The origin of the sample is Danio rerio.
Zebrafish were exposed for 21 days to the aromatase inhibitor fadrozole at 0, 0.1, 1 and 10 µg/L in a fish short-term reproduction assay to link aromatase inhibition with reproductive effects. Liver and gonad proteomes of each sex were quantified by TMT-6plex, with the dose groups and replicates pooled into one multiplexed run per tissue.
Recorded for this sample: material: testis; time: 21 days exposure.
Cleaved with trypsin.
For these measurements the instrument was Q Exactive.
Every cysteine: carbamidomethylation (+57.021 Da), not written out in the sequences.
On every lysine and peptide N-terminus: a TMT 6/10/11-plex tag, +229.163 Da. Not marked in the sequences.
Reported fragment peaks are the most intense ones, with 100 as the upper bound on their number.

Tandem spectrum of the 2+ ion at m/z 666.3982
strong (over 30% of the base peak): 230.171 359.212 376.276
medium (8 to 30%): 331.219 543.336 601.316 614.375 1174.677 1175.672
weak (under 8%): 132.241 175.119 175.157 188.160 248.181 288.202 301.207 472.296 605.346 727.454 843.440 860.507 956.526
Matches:
#1 EIAALNDK [99%]
Calculated mass: 1330.7862 Da | Error: -3.3 ppm | Explained intensity: 72% | Bond coverage: 6 of 7 | Measured neutral mass: 1330.782 Da | Order not fixed by the main ion series: N6-D7
Annotation: 376.276 = y1 +K | 605.346 = y3 +ND | 860.507 = y6 +AAL | 359.212 = b1 +E | 472.296 = b2 +I | 543.336 = b3 +A | 614.375 = b4 +A | 727.454 = b5 +L | 956.526 = b7 +ND | 331.219 = a1 | 230.171 = whole tag